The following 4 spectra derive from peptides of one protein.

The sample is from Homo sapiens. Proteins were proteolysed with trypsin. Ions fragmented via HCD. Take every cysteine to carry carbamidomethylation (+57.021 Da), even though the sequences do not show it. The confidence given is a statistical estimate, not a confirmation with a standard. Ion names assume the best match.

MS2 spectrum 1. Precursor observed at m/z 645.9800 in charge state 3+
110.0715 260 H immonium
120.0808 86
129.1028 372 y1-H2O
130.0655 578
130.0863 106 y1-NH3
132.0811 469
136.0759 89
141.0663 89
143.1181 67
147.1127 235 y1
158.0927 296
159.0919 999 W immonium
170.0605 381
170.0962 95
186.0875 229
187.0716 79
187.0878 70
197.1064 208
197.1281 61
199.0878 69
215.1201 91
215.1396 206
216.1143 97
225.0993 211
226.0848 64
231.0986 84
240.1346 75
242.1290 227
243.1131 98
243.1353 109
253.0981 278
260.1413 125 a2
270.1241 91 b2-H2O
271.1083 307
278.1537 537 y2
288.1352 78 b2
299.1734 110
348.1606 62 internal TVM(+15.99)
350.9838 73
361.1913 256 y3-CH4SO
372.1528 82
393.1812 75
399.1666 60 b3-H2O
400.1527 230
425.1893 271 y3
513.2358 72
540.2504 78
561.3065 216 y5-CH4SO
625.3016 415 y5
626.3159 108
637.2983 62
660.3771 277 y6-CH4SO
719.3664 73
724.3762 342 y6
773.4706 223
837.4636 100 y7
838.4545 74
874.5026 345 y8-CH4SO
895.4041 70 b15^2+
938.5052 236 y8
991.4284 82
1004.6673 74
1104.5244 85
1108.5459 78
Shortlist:
1. WTEIEDSHTLVTVM(+15.99)MK	95%

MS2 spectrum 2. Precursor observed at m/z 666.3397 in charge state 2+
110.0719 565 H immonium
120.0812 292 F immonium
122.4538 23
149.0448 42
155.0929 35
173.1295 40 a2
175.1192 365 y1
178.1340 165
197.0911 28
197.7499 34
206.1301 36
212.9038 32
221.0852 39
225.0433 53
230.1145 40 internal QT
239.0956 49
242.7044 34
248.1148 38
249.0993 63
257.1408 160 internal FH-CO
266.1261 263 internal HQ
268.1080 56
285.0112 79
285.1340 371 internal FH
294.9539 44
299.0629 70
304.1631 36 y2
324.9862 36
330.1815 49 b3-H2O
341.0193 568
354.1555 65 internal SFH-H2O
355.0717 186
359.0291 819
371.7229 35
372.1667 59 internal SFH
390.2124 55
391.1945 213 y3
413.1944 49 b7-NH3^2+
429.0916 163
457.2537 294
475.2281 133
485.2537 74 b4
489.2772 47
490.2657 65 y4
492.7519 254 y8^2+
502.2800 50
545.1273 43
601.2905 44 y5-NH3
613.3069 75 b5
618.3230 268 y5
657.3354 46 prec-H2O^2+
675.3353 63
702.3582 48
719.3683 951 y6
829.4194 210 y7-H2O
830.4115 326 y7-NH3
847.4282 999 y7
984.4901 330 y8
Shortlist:
1. LSFHQTQVSQ(+0.98)R	98%

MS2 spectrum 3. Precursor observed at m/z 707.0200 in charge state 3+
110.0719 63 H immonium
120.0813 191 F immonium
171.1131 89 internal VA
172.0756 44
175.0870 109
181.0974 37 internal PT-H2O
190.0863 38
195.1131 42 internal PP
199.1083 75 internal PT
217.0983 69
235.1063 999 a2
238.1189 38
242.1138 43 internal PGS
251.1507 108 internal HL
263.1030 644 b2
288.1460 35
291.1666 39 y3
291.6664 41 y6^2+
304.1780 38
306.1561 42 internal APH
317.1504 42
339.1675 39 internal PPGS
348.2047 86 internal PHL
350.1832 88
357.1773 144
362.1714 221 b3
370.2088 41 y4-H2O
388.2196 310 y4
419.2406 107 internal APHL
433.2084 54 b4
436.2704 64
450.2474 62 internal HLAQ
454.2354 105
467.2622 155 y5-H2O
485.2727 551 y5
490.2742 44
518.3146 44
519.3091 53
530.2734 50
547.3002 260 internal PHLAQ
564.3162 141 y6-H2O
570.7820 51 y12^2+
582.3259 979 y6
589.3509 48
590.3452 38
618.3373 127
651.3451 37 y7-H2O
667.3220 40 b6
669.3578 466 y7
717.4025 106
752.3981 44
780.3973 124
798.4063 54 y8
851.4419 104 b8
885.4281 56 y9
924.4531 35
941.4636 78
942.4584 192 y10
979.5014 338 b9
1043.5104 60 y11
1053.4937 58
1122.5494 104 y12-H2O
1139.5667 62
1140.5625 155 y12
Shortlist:
1. DFVAPHLAQPTGSQ(+0.98)SPPPGSK	99%

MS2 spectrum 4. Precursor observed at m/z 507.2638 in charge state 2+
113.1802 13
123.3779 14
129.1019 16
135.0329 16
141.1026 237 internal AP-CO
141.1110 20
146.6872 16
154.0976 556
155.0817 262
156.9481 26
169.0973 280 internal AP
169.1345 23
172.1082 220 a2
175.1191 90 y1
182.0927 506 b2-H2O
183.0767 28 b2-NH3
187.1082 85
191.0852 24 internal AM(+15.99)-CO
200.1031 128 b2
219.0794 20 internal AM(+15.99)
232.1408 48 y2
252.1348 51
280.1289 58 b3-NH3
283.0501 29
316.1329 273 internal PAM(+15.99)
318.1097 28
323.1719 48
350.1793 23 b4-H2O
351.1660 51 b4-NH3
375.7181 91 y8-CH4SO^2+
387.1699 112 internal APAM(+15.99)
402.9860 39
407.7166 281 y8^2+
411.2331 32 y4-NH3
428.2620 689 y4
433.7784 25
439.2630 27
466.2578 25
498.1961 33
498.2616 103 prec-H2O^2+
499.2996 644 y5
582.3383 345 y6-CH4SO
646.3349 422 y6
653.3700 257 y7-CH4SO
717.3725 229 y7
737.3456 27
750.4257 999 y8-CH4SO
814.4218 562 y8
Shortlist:
1. QAPAM(+15.99)APVGR	99%

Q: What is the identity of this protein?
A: FAST kinase domain-containing protein 4 (TBRG4, Q969Z0).

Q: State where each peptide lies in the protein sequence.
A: QAPAMAPVGR (19-28), WTEIEDSHTLVTVMMK (215-230), LSFHQTQVSQR (305-315), DFVAPHLAQPTGSQSPPPGSK (539-559).

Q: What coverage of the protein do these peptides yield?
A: Out of 631 residues, 58; that is 9%.